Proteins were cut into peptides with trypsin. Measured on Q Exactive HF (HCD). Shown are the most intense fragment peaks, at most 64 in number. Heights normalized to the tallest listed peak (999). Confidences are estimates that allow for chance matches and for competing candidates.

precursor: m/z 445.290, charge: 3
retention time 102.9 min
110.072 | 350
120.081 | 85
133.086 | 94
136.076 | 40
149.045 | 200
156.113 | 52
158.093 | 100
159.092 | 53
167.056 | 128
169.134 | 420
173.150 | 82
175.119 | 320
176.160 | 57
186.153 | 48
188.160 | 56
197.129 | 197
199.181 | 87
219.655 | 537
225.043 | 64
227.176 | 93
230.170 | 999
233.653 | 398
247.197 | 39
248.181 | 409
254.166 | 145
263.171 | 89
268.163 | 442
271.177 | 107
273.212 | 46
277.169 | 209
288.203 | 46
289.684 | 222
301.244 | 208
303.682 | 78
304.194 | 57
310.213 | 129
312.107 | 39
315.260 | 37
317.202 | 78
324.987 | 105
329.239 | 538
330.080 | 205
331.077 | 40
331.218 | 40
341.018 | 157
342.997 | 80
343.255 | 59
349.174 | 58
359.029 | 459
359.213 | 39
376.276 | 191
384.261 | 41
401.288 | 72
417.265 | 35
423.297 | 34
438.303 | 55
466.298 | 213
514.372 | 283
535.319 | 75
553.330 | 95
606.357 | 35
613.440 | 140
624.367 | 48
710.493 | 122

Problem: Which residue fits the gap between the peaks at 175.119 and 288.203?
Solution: Gap of 113.084 observed, consistent with residue mass 113.084 for leucine or isoleucine (L/I).

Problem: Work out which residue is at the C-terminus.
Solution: Residue: arginine (R).

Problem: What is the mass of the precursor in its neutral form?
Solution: 1332.848 Da; that is (m/z − 1.00728) times 3.

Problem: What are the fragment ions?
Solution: 175.119: y1 +R; 288.203: y2 +L; 401.288: y3 +L; 514.372: y4 +L; 613.440: y5 +V; 710.493: y6 +P; 329.239: b1 +[+229.1629]-V; 466.298: b2 +H; 233.653: b2++; 553.330: b3 +S; 277.169: b3++; 624.367: b4 +A; 158.093: y1-NH3; 271.177: y2-NH3; 384.261: y3-NH3; 535.319: b3-H2O; 268.163: b3-H2O++; 606.357: b4-H2O; 303.682: b4-H2O++; 301.244: a1; 438.303: a2; 310.213: int(PVL); 423.297: int(PVLL); 110.072: imm(H); 230.170: whole tag

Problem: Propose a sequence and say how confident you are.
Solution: [+229.1629]-VHSAPVLLLR
Confidence: 0.99
Other possibilities: none close

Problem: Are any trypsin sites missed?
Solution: Missed sites: 0.

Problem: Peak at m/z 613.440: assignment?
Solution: m/z 613.440: y5, the last 5 residues (VLLLR), charge 1+.